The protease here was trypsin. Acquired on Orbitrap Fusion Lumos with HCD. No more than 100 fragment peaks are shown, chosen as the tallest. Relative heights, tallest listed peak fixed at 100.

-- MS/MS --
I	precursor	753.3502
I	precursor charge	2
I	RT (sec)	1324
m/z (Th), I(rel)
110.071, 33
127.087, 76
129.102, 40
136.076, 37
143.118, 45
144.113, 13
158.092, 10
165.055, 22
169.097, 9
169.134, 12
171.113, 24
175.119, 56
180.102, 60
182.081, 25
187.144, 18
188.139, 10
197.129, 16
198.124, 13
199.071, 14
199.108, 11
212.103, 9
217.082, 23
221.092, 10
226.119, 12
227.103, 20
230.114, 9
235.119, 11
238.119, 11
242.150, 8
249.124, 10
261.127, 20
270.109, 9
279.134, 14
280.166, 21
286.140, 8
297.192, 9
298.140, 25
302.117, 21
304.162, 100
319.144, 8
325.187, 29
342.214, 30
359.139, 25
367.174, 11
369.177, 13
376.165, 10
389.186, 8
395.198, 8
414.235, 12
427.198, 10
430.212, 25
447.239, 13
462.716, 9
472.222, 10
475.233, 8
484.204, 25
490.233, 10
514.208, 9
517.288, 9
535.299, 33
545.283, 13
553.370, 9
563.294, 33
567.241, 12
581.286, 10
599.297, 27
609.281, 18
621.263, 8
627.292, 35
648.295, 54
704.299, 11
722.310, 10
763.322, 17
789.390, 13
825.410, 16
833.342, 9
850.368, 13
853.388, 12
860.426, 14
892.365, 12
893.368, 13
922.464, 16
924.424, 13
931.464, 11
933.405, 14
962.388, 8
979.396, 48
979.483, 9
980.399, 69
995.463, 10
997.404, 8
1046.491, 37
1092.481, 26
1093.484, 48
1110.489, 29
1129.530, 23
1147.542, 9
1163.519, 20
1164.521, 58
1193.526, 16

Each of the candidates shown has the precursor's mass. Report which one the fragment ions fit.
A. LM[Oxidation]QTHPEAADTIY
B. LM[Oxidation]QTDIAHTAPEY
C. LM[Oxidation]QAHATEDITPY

It is A, LM[Oxidation]QTHPEAADTIY.

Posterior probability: 0.99
Labelled peaks: y1 at 182.081 | b2 at 261.127 | b3 at 389.186 | b4 at 490.233 | b5 at 627.292 | b7 at 853.388 | b7 2+ at 427.198 | b8 at 924.424 | b8 2+ at 462.716 | b9 at 995.463 | b10 at 1110.489 | b2-CH4SO at 197.129 | b3-CH4SO at 325.187 | b4-H2O at 472.222 | b5-CH4SO at 563.294 | b5-H2O at 609.281 | b7-CH4SO at 789.390 | b8-CH4SO at 860.426 | b9-CH4SO at 931.464 | b10-CH4SO at 1046.491 | b10-H2O at 1092.481 | b11-CH4SO at 1147.542 | b11-H2O at 1193.526 | a5 at 599.297 | immonium H at 110.071 | immonium Y at 136.076